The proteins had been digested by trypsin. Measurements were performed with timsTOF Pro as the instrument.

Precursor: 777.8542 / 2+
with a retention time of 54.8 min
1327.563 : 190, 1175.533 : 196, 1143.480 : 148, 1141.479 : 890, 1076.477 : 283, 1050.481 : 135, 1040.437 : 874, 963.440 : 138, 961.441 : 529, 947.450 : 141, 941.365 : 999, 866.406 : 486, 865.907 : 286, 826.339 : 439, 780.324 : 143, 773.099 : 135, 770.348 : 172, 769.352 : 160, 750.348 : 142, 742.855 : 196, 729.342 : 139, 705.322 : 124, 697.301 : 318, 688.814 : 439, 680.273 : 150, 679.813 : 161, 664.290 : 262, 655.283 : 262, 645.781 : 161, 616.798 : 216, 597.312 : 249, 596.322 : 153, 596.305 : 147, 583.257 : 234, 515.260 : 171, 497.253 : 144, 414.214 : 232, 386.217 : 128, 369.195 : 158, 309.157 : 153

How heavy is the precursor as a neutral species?
Taking the proton mass 1.00728 off the m/z and then multiplying by 2 gives 1553.694 Da.

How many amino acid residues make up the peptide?
Peptide length = 13 residues.

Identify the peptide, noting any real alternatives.
GAVWTVDENEFC(+57.02)K [0.99]

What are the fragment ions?
941.365 is y7+, 1141.479 is y9+, 1040.437 is y8+, 826.339 is y6+, 697.301 is y5+, 655.283 is y10-H2O++, 664.290 is y10++, 583.257 is y4+, 414.214 is b4+, 1327.563 is y10+, 515.260 is b5+, 596.322 is b6-H2O+, 680.273 is y5-NH3+, 497.253 is b5-H2O+, 386.217 is a4+

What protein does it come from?
Fork-head domain-containing protein (EDS130_LOCUS7614, A0A813WL90, Adineta ricciae), residues 580 to 592 (not unique: other genes encoding it, 8).

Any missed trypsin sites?
Missed sites: 0.

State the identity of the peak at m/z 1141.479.
The signal at m/z 1141.479 corresponds to y9+, namely the last 9 residues (TVDENEFCK), charge 1+.